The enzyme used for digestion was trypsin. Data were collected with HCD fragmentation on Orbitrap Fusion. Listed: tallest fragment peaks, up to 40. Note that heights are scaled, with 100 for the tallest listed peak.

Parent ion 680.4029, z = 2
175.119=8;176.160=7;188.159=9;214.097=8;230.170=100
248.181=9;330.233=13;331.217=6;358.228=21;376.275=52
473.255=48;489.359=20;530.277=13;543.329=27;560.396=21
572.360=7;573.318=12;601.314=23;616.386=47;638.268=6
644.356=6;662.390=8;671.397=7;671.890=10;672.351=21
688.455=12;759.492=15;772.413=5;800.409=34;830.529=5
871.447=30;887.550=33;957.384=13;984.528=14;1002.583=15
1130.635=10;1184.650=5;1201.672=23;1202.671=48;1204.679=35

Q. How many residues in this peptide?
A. It has 9 residues.

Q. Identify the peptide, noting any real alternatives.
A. [+229.1629]-QDGAAQALK[+229.1629]
P(correct): 99%
Runners-up: none in contention

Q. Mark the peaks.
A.
230.170	cleaved tag
330.233	a1
358.228	b1
376.275	y1
473.255	b2
489.359	y2
530.277	b3
560.396	y3
573.318	a4
601.314	b4
644.356	a5
671.397	precursor-H2O++
671.890	precursor-NH3++
672.351	b5
688.455	y4
759.492	y5
772.413	a6
800.409	b6
830.529	y6
871.447	b7
887.550	y7
984.528	b8
1002.583	y8

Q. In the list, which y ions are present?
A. y1, y2, y3, y4, y5, y6, y7 and y8.

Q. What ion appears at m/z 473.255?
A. m/z 473.255 is due to b2, that is, the first 2 residues (QD), charge 1+.

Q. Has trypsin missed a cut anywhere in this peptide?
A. None were missed.